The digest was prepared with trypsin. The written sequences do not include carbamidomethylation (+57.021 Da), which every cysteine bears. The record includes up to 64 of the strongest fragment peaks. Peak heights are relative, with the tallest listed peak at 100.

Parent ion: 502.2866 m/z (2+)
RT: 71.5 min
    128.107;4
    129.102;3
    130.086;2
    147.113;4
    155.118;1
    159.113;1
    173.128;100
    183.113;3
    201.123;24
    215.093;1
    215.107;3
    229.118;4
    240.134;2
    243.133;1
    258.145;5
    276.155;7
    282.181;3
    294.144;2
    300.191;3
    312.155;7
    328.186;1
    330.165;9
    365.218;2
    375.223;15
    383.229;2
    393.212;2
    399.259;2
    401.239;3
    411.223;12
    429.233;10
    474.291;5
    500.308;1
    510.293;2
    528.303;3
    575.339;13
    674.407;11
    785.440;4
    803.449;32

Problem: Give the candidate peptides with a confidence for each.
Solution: TVEVTVVEK [99%]

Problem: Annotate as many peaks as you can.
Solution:
173.13	a2
803.45	y7
201.12	b2
375.22	y3
575.34	y5
411.22	b4-H2O
674.41	y6
429.23	b4
330.17	b3
312.16	b3-H2O
276.16	y2
474.29	y4
258.15	y2-H2O
785.44	y7-H2O
229.12	VE internal
147.11	y1
183.11	b2-H2O
282.18	VTV-H2O internal
300.19	VTV internal
129.10	y1-H2O
401.24	a4
399.26	VTVV internal
130.09	y1-NH3
328.19	VEV internal

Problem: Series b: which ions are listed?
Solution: b2, b3 and b4.